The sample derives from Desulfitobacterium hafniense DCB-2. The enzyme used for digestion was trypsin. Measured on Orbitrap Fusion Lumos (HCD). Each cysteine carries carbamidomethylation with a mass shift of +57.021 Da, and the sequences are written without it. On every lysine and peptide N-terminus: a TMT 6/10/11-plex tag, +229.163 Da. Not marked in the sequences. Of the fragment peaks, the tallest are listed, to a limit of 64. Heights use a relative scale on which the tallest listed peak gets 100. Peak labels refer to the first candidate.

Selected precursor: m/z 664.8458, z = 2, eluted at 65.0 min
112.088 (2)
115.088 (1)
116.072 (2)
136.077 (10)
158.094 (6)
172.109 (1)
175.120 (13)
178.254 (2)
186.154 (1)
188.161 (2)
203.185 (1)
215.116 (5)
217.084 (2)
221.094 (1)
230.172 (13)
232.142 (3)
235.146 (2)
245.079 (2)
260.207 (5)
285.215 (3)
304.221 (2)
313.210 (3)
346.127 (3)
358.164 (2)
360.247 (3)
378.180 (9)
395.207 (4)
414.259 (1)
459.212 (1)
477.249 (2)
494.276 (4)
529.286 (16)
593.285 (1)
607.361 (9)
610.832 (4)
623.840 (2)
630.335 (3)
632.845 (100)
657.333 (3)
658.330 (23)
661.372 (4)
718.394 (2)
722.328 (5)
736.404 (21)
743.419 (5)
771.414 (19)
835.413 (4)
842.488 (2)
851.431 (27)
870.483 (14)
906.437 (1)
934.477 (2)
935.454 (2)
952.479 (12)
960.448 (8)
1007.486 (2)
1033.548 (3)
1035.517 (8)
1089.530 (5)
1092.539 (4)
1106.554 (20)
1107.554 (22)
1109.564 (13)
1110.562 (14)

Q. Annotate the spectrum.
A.
y(1) +R: 175.12
y(2) +G: 232.14
y(3) +Y: 395.21
y(4) +V: 494.28
y(5) +I: 607.36
y(6) +E: 736.40
y(7) +D: 851.43
y(8) +T: 952.48
b(3) +M[+15.9949]TD: 593.29
b(4) +E: 722.33
b(5) +I: 835.41
b(6) +V: 934.48
y(1)-NH3: 158.09
y(2)-NH3: 215.12
y(3)-NH3: 378.18
y(4)-NH3: 477.25
y(6)-H2O: 718.39
y(8)-NH3: 935.45
b(2)-CH4SO: 414.26
b(3)-CH4SO: 529.29
b(4)-CH4SO: 658.33
b(5)-CH4SO: 771.41
b(6)-CH4SO: 870.48
b(7)-CH4SO: 1033.55
prec-CH4SO++: 632.85
internal-TDE: 346.13
internal-DEI: 358.16
internal-TDEI: 459.21
imm R-NH3: 112.09
imm Y: 136.08
cleaved tag: 230.17

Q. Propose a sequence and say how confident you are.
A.
#1 M[+15.9949]TDEIVYGR	firm

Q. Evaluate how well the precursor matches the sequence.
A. Referenced to the computed m/z of 664.8395, the error is +9.4 ppm.

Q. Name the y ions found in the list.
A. y1, y2, y3, y4, y5, y6, y7 and y8.